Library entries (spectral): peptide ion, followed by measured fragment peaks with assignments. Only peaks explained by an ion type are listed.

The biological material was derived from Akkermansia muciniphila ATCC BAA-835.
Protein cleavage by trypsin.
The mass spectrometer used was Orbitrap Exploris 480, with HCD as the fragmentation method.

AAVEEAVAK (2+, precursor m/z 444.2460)
115.087 58 <a2>
129.102 16 <y1-H2O>
143.081 39 <b2>
143.117 13 <int(AV-CO)>
147.113 17 <y1>
171.113 11 <int(AV)>
201.123 29 <y2-NH3>
218.150 19 <y2>
229.119 12 <int(VE)>
317.219 11 <y3>
330.131 12 <int(EEA)>
373.209 12 <y7(2+)>
388.258 18 <y4>
429.198 17 <int(AVEE)>
500.234 12 <b5>
517.298 46 <y5>
628.328 27 <y6-H2O>
646.340 100 <y6>
745.409 72 <y7>
816.442 14 <y8>
Confidence: confident

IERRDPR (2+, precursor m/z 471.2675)
112.087 5 <R-NH3 immonium>
157.108 5 <y1-H2O>
175.120 13 <y1>
255.145 4 <y2-NH3>
272.136 12 <int(RD)>
272.171 100 <y2>
350.205 4 <y5(2+)>
399.234 5 <b3>
462.265 11 <p-H2O(2+)>
462.758 31 <p-NH3(2+)>
653.335 18 <b5-NH3>
670.363 32 <b5>
Confidence: probable

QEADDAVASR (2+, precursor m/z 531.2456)
175.119 28 <y1>
230.114 9 <a2>
240.099 11 <b2-H2O>
241.082 11 <b2-NH3>
262.151 8 <y2>
286.141 11 <int(DAV)>
302.099 9 <int(ADD)>
333.188 39 <y3>
432.255 25 <y4>
503.292 41 <y5>
522.237 100 <p-H2O(2+)>
542.176 13 <b5-NH3>
618.320 29 <y6>
715.335 18 <y7-H2O>
733.351 32 <y7>
804.386 59 <y8>
Confidence: confident